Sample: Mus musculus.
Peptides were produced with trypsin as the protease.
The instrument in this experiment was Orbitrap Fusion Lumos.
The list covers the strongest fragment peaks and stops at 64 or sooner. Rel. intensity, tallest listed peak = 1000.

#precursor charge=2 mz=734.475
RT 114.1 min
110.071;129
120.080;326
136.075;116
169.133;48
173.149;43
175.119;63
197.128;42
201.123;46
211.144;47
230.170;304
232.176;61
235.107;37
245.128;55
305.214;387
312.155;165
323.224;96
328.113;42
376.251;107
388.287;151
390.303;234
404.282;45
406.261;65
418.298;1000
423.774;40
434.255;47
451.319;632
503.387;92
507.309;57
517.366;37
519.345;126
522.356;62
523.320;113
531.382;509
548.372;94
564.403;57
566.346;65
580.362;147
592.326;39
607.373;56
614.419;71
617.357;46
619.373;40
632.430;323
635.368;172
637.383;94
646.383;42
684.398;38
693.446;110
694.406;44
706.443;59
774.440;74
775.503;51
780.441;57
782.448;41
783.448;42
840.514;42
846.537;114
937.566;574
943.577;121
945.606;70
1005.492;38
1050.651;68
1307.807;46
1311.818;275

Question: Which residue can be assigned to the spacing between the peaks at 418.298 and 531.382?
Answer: A difference of 113.084 is observed; it matches leucine or isoleucine (L/I), residue mass 113.084.

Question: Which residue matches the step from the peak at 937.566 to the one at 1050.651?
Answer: The gap amounts to 113.085; the matching residue is leucine or isoleucine (L/I) at residue mass 113.084.

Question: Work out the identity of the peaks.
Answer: 451.319 (y1 +K[+304.2071]), 580.362 (y2 +E), 693.446 (y3 +L), 840.514 (y4 +F), 937.566 (y5 +P), 1050.651 (y6 +I), 418.298 (b1 +[+304.2071]-L), 531.382 (b2 +I), 775.503 (b4 +PF), 390.303 (a1), 503.387 (a2), 211.144 (internal-IP), 245.128 (internal-PF), 120.080 (immonium F), 305.214 (tag ion)

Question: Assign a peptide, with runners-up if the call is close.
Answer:
- [+304.2071]-LIPFLEK[+304.2071]	0.99

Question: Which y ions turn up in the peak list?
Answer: y1, y2, y3, y4, y5 and y6.

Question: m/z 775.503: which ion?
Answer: The peak at m/z 775.503 is the ion b4, which here means the first 4 residues (LIPF), charge 1+.

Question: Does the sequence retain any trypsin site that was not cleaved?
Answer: It has none.